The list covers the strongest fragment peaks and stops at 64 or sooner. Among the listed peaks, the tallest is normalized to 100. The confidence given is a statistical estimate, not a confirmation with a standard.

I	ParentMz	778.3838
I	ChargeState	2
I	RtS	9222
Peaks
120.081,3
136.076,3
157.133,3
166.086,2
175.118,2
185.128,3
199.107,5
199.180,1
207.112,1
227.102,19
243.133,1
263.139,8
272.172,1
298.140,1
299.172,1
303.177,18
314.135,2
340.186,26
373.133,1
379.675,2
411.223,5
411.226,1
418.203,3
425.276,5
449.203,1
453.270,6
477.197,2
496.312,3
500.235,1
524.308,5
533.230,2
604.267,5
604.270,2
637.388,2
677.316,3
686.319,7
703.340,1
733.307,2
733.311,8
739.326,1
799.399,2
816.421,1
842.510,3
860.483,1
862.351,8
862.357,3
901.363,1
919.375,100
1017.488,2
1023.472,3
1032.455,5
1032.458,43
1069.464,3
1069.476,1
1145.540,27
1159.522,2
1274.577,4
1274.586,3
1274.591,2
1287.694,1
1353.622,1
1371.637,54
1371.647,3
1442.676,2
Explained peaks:
  175.118 y1
  303.177 y2
  418.203 y3
  533.230 y4
  604.270 y5
  733.311 y6
  862.351 y7
  919.375 y8
  1032.458 y9
  1145.540 y10
  1274.586 y11
  1371.637 y12
  686.319 y12++
  1442.676 y13
  185.128 b2
  411.223 b4
  524.308 b5
  637.388 b6
  901.363 y8-H2O
  1353.622 y12-H2O
  677.316 y12-H2O++
  157.133 a2
  496.312 a5
  199.107 int(PE-CO)
  227.102 int(PE)
  243.133 int(EL)
  298.140 int(APE)
  340.186 int(PEL)
  453.270 int(PELI)
Proposed peptide: IAPELIGEEADDQR
Reliability: 0.99
Mods: none | Chemical formula: C65H106N18O26 | Calculated monoisotopic mass: 1554.7526 Da | Explained intensity: 82% | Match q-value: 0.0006 | Protein: Enolase (eno, A0A2X0U5Q7) | Residues: 96-109 | Residues whose order the peaks leave open: none

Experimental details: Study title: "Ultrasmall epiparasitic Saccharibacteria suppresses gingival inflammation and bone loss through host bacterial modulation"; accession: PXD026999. The specimen is from Schaalia odontolytica. The study asks how association with the ultrasmall epibiont Saccharibacteria (TM7) changes its host bacterium Schaalia odontolytica XH001 and its ability to induce periodontal inflammation. Cell wall proteomes of XH001 cultures with and without the TM7 epibiont (5 biological replicates each) were compared by nanoLC-MS/MS. Conditions of this sample: material: cell wall; medium: brain heart infusion (BHI) broth; time: 24 h growth; extract: mutanolysin-released cell wall proteins. Proteins were digested with trypsin. MS used: Orbitrap Fusion.